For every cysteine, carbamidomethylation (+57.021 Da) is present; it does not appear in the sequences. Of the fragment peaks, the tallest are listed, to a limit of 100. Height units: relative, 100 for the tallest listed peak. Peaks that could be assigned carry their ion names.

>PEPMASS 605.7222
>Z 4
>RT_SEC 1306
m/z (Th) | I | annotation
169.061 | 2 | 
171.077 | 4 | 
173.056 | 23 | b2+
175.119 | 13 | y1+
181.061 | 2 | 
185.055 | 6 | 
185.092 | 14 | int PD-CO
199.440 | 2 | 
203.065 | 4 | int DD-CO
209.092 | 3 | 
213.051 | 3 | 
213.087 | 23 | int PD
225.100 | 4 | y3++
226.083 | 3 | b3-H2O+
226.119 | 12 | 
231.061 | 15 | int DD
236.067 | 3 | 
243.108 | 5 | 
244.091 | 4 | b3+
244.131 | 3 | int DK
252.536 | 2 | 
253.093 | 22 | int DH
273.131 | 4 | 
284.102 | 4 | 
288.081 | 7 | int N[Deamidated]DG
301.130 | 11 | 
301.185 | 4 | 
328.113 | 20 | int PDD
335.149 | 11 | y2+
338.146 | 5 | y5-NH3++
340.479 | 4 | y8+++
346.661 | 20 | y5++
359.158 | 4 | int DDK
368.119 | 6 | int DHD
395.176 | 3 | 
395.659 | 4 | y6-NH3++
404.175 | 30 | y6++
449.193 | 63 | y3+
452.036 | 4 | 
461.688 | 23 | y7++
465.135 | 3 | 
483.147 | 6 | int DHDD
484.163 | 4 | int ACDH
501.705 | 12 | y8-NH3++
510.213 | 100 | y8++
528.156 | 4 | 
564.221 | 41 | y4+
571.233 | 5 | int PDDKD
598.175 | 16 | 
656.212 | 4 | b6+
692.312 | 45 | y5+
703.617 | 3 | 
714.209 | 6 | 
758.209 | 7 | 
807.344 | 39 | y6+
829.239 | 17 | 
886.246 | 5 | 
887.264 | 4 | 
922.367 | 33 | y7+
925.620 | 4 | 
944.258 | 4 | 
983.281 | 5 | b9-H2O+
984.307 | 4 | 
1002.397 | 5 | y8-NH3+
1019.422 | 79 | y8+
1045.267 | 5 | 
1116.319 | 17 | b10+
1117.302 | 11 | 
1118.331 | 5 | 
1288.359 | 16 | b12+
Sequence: GDACDHDDDN[Deamidated]DGIPDDKDNCR
P(correct): 0.99
Close rivals: nothing close
Mods: deamidation on N10 | Molecular formula: C90H134N30O45S2 | Bond coverage: 13 of 20 | Source protein: Thrombospondin-1 (THBS1, P07996) | Residues: 891-911 | Species: Homo sapiens

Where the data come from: Origin (species): Homo sapiens. Recorded for this sample: health: Merkel cell carcinoma; material: extracellular vesicles (exosomes) from cell culture; strain: MCC13. Proteins were cut into peptides with trypsin. Fragmentation: HCD.